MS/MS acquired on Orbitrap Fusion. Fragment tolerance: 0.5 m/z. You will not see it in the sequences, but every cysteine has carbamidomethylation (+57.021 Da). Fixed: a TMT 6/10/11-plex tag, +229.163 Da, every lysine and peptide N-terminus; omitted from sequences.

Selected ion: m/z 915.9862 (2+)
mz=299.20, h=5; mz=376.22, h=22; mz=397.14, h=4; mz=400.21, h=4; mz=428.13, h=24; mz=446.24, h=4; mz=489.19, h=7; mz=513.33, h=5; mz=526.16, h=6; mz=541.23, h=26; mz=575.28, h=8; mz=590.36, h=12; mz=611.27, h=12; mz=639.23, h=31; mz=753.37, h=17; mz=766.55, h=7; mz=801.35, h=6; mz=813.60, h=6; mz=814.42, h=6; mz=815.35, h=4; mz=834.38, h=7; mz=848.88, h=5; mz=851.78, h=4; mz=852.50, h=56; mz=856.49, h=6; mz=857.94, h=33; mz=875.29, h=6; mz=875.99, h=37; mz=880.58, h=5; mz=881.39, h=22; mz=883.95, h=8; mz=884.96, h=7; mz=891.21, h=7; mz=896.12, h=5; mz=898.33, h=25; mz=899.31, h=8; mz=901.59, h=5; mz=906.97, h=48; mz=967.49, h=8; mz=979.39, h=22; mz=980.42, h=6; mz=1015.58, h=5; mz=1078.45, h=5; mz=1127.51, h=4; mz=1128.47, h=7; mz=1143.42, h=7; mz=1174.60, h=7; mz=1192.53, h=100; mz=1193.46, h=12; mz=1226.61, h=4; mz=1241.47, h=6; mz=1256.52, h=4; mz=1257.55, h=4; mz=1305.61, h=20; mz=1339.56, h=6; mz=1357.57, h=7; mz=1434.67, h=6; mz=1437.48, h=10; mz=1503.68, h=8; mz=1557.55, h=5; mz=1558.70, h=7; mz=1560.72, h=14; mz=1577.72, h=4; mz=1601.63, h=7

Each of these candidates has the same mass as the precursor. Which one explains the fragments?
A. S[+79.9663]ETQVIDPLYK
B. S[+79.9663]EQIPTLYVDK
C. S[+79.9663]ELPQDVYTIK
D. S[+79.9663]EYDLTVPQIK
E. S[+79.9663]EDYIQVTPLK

C
b and y ions that find a matching peak: 7 for A, 10 for B, 15 for C, 7 for D and 6 for E.

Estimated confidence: 99%
Ion assignments: 376.22 = y1 +K, 489.19 = y2 +I, 590.36 = y3 +T, 753.37 = y4 +Y, 852.50 = y5 +V, 967.49 = y6 +D, 1192.53 = y8 +PQ, 1305.61 = y9 +L, 1434.67 = y10 +E, 397.14 = b1 +S[+79.9663], 526.16 = b2 +E, 639.23 = b3 +L, 979.39 = b6 +PQD, 1078.45 = b7 +V, 1241.47 = b8 +Y, 834.38 = y5-H2O, 1174.60 = y8-H2O, 428.13 = b2-H3PO4, 541.23 = b3-H3PO4, 881.39 = b6-H3PO4, 1143.42 = b8-H3PO4, 1357.57 = b10-H3PO4, 1437.48 = b10-H2O, 611.27 = a3, 906.97 = precursor-H2O(2+), 1193.46 = y8 13C